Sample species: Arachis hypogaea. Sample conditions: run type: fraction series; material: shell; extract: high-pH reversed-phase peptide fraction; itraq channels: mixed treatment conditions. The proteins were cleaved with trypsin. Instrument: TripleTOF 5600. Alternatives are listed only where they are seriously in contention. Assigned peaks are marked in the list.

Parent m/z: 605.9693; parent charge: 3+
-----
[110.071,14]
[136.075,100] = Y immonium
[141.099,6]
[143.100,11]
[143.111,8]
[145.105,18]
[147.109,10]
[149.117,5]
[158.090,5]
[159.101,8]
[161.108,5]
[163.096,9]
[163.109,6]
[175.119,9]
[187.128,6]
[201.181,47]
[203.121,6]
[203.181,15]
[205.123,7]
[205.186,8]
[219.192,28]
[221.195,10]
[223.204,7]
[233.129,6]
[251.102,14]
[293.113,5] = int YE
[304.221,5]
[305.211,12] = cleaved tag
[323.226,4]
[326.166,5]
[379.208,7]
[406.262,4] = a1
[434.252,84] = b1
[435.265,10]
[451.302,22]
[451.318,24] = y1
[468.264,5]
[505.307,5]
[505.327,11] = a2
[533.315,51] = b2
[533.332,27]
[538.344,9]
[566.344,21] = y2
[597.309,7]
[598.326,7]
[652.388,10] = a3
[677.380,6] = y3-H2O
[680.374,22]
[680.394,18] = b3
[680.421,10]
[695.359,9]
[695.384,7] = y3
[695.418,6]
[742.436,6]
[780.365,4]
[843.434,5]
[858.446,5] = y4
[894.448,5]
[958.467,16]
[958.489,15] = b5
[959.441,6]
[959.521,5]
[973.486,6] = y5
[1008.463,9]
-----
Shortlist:
#1 (itraq8)-EVFYDYEDK(itraq8) (99%)
Modifications: an iTRAQ 8-plex tag on the N-terminus and an iTRAQ 8-plex tag on K9; Molecular formula: C70[13C]14H122N16[15N]2O26; Observed mass: 1814.886 Da; Order taken from the database: none